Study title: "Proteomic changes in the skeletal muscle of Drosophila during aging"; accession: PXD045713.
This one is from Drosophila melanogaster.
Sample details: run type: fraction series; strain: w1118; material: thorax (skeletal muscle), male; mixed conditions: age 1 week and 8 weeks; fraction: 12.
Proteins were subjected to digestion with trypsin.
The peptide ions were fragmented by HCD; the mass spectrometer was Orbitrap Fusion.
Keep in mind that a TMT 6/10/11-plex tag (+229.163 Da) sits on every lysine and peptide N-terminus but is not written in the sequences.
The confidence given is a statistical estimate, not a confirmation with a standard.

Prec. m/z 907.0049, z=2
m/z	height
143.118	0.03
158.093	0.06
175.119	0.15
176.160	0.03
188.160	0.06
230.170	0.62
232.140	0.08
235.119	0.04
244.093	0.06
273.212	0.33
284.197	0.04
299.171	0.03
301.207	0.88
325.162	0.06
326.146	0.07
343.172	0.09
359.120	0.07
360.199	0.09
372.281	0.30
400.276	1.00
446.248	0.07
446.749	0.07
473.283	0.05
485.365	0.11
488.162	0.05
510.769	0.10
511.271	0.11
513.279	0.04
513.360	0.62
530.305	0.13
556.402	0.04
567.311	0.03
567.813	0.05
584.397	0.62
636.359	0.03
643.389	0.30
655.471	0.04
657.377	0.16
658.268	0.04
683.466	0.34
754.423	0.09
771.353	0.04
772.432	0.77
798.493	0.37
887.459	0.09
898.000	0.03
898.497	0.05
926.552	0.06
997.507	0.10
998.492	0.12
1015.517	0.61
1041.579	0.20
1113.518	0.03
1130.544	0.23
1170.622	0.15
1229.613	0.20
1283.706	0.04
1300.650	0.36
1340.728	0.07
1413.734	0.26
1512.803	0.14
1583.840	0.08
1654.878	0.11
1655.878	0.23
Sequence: AVIAVDQDELGIQGR
P(correct): 99%
PTMs: only the fixed ones | Calculated mass: 1811.9944 Da | Precursor mass error: +0.5 ppm | Matched intensity: 88% | Bond coverage: 14 of 14 | Protein: Alpha-galactosidase (CT24026, Q7K127) | Position in protein: 308-322 | Species: Drosophila melanogaster | Neutral mass: 1811.995 Da | Order not shown by the fragments: none
Peak annotations:
175.12,y1
232.14,y2
360.20,y3
473.28,y4
530.31,y5
643.39,y6
772.43,y7
887.46,y8
1015.52,y9
1130.54,y10
1229.61,y11
1300.65,y12
1413.73,y13
1512.80,y14
301.21,b1
400.28,b2
513.36,b3
584.40,b4
683.47,b5
798.49,b6
926.55,b7
1041.58,b8
1170.62,b9
1283.71,b10
1340.73,b11
158.09,y1-17
343.17,y3-17
513.28,y5-17
754.42,y7-18
997.51,y9-18
998.49,y9-17
1113.52,y10-17
273.21,a1
372.28,a2
485.37,a3
556.40,a4
655.47,a5
898.00,precursor-18^2+
898.50,precursor-17^2+
244.09,internal DQ
284.20,internal VIA
299.17,internal GIQ
359.12,internal DQD
488.16,internal DQDE
230.17,tag ion